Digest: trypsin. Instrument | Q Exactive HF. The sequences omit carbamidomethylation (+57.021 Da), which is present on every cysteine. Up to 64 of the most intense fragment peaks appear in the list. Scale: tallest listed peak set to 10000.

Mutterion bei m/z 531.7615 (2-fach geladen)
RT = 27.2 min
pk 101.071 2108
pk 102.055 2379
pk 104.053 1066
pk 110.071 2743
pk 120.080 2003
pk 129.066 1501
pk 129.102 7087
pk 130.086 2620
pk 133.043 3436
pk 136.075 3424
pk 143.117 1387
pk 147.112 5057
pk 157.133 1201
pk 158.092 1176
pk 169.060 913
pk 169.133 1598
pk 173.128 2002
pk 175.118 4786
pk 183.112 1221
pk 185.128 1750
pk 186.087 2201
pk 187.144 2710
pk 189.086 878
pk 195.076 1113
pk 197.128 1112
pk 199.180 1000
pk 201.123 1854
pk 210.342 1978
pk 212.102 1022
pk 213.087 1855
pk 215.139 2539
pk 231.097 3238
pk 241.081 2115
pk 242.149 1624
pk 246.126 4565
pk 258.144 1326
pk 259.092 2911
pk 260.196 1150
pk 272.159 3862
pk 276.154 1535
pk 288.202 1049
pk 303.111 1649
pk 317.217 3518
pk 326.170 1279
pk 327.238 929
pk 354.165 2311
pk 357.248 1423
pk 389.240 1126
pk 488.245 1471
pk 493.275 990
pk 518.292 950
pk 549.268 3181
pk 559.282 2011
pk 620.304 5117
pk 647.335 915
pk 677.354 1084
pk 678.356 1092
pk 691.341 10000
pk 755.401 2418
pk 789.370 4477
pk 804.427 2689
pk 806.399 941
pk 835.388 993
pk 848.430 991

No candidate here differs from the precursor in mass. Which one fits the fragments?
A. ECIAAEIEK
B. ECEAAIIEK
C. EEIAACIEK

The peptide is EEIAACIEK (C).

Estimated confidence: 0.99
Annotated peaks: 102.055 [a1], 129.102 [y1-H2O], 130.086 [y1-NH3], 133.043 [imm. C(cam)], 147.112 [y1], 231.097 [a2], 241.081 [b2-H2O], 258.144 [y2-H2O], 259.092 [b2], 276.154 [y2], 303.111 [internal-AAC], 354.165 [b3-H2O], 389.240 [y3], 549.268 [y4], 620.304 [y5], 691.341 [y6], 804.427 [y7]